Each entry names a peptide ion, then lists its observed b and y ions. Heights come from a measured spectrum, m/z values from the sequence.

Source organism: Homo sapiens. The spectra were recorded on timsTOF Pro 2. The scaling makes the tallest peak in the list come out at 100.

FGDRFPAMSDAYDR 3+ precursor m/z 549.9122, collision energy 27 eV
262.63 14 y4 2+
290.15 25 y2
312.15 22 b5 2+
320.12 10 b3
360.68 21 b6 2+
363.66 10 y6 2+
396.20 22 b7 2+
429.18 66 y7 2+
453.21 35 y3
461.72 26 b8 2+
476.23 27 b4
505.23 14 b9 2+
513.22 17 y9 2+
524.25 46 y4
562.75 14 b10 2+
598.26 21 b11 2+
623.29 39 b5
639.27 50 y5
664.81 15 y11 2+
720.35 9 b6
722.32 22 y12 2+
726.31 100 y6
750.83 43 y13 2+
791.38 78 b7
857.35 50 y7
922.42 25 b8
928.38 15 y8
1009.46 16 b9

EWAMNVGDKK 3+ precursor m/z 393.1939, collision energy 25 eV
273.67 11 y5 2+
316.13 88 b2
387.17 98 b3
390.23 82 y3
447.26 70 y4
546.32 100 y5
660.37 99 y6
791.41 60 y7
862.45 75 y8

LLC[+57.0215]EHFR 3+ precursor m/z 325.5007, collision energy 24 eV
322.19 10 y2
374.66 52 y5 2+
459.25 79 y3
588.29 32 y4
748.32 100 y5

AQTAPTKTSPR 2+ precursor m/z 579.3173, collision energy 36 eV
301.15 45 b3
372.19 61 b4
469.24 37 b5
570.29 41 b6
786.45 58 y7
799.43 27 b8
857.48 100 y8

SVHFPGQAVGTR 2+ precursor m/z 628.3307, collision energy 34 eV
324.17 49 b3
471.24 45 b4
688.37 67 y7
785.43 100 y8
932.49 31 y9

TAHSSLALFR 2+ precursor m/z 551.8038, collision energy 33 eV
310.15 21 b3
397.18 22 b4
435.27 12 y3
484.22 14 b5
506.31 15 y4
597.30 16 b6
619.39 30 y5
668.34 15 b7
706.42 18 y6
781.42 6 b8
793.46 100 y7
928.49 12 b9
930.52 16 y8
1001.55 7 y9

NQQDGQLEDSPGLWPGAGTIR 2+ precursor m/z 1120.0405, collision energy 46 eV
371.17 18 b3
446.27 26 y4
486.19 37 b4
517.31 14 y5
543.22 33 b5
574.33 31 y6
671.27 17 b6
671.38 100 y7
784.36 29 b7
857.46 22 y8
913.40 17 b8
1027.57 15 y10
1028.43 14 b9
1115.46 24 b10
1124.62 12 y11
1211.65 33 y12
1382.62 21 b13
1455.72 21 y14
1568.70 19 b14
1568.81 3 y15

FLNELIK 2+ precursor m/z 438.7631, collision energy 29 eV
260.20 36 y2
502.32 33 y4
504.25 35 b4
616.37 100 y5
617.33 27 b5
729.45 29 y6
730.41 24 b6

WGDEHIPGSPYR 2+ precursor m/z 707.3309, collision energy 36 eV
488.18 58 b4
522.27 69 y4
579.29 33 y5
625.24 30 b5
676.34 100 y6
738.32 68 b6
789.43 28 y7
835.37 55 b7
892.39 42 b8
926.48 45 y8
1076.48 6 b10
1239.54 44 b11

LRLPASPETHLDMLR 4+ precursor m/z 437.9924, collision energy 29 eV
270.19 16 b2
288.20 23 y2
319.70 25 b6 2+
324.18 29 y5 2+
383.28 22 b3
392.71 26 y6 2+
419.24 15 y3
443.23 21 y7 2+
507.76 51 y8 2+
534.27 21 y4
551.37 47 b5
556.28 33 y9 2+
599.80 17 y10 2+
638.40 24 b6
647.35 100 y5
784.41 39 y6
885.46 21 y7
1014.50 42 y8

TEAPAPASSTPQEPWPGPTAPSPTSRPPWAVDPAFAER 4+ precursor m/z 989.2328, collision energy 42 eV
302.13 100 b3
399.19 24 b4
470.22 39 b5
638.31 26 b7
690.36 51 y6
725.35 31 b8
799.91 47 y14 2+
812.38 42 b9
898.96 41 y16 2+
913.43 54 b10
942.47 45 y17 2+
991.00 65 y18 2+
1026.52 37 y19 2+
1125.57 53 y21 2+
1154.08 45 y22 2+
1202.61 38 y23 2+
1267.58 32 b13
1344.17 30 y25 2+
1550.71 12 b15

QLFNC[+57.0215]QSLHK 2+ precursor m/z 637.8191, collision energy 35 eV
284.17 100 y2
389.22 83 b3
484.29 54 y4
612.35 55 y5
772.38 25 y6
886.42 35 y7
1033.49 53 y8
1128.53 28 b9

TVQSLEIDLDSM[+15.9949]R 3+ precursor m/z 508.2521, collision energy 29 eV
322.15 62 y2
329.18 100 b3
409.19 63 y3
416.21 57 b4
497.73 74 y8 2+
524.21 50 y4
529.30 34 b5
554.27 51 y9 2+
637.30 80 y5
658.34 69 b6
752.32 52 y6
865.41 11 y7
994.45 25 y8
1107.54 26 y9

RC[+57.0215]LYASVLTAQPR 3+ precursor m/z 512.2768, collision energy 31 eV
272.17 2 y2
392.74 2 y7 2+
430.22 1 b3
436.25 2 y8 2+
471.27 2 y4
553.30 2 y10 2+
572.32 4 y5
593.29 2 b4
664.32 1 b5
685.40 100 y6
751.36 3 b6
784.47 1 y7
850.42 1 b7
871.50 1 y8
963.51 1 b8
1105.60 1 y10